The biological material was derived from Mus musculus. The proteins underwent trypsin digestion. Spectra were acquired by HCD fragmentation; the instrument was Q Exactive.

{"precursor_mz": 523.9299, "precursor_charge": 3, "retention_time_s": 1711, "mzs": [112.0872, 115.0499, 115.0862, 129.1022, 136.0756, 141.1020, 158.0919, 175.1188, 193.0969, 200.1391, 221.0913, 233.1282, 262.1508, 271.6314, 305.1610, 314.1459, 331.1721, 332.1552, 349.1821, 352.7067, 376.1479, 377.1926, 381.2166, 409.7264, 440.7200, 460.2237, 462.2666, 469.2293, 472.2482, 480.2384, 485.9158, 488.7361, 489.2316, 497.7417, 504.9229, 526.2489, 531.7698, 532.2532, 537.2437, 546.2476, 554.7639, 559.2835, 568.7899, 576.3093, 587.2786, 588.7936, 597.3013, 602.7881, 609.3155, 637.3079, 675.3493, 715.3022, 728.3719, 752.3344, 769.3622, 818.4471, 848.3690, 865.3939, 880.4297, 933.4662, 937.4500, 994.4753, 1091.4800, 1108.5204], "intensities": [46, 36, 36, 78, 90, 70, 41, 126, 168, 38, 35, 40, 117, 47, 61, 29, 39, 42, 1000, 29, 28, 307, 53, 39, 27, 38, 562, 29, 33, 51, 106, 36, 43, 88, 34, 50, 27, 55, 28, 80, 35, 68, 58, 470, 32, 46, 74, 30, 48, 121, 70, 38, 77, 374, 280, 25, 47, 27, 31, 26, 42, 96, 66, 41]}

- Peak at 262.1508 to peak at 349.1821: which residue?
  The spacing comes out at 87.0313. That corresponds to serine (S), residue mass 87.0320.

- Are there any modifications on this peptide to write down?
  Yes, modified as follows: a diglycine remnant of ubiquitin on K7.

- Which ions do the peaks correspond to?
  immonium R-NH3 at 112.0872 | immonium Y at 136.0756 | y1-NH3 at 158.0919 | y1 at 175.1188 | a2 at 193.0969 | b2 at 221.0913 | y2 at 262.1508 | y3-H2O at 331.1721 | y3-NH3 at 332.1552 | y3 at 349.1821 | internal PYD at 376.1479 | b3 at 377.1926 | y6(2+) at 409.7264 | y4 at 462.2666 | b7-H2O(2+) at 488.7361 | b7-NH3(2+) at 489.2316 | b7(2+) at 497.7417 | y11(3+) at 504.9229 | internal RPYD at 532.2532 | b8-NH3(2+) at 546.2476 | b8(2+) at 554.7639 | y5-NH3 at 559.2835 | y5 at 576.3093 | y9(2+) at 597.3013 | b9-NH3(2+) at 602.7881 | a5 at 609.3155 | b5 at 637.3079 | y10(2+) at 675.3493 | b6 at 752.3344 | y6 at 818.4471 | y7 at 933.4662 | b7 at 994.4753 | b8-NH3 at 1091.4800 | b8 at 1108.5204

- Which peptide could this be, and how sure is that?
  GYRPYDK[GG]NISSR (99%)